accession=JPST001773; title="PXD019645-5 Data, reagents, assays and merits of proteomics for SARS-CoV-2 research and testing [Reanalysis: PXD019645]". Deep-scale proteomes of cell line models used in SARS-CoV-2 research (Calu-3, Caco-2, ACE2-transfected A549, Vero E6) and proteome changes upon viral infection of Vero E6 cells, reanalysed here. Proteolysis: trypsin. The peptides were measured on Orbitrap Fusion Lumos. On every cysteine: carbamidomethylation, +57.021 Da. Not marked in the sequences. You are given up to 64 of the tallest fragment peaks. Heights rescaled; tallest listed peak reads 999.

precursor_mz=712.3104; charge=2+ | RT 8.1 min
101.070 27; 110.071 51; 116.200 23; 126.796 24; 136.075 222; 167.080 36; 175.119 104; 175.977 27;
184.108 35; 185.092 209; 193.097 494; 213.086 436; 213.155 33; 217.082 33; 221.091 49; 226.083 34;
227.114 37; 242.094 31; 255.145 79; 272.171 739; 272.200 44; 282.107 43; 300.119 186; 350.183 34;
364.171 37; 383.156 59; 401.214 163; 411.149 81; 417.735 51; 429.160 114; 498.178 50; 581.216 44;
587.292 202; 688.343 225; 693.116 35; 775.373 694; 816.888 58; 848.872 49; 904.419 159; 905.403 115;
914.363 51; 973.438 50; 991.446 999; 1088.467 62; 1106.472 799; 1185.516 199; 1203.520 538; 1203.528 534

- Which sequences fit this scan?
  GYPDSESTWEPR
Posterior probability: 0.99

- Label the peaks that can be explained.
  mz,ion
175.12,y1
272.17,y2
401.21,y3
587.29,y4
688.34,y5
775.37,y6
904.42,y7
991.45,y8
1106.47,y9
1203.53,y10
221.09,b2
255.15,y2-NH3
973.44,y8-H2O
1088.47,y9-H2O
1185.52,y10-H2O
193.10,a2
185.09,internal PD-CO
213.09,internal PD
217.08,internal SE
282.11,internal PDS-H2O
300.12,internal PDS
429.16,internal PDSE
136.08,immonium Y

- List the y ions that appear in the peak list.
  y1, y2, y3, y4, y5, y6, y7, y8, y9 and y10.

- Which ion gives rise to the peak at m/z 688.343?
  For m/z 688.343, the assignment is y5: the last 5 residues (TWEPR), charge 1+.

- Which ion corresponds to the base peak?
  m/z 991.446, ion y8, the last 8 residues (SESTWEPR), charge 1+.

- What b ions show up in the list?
  b2.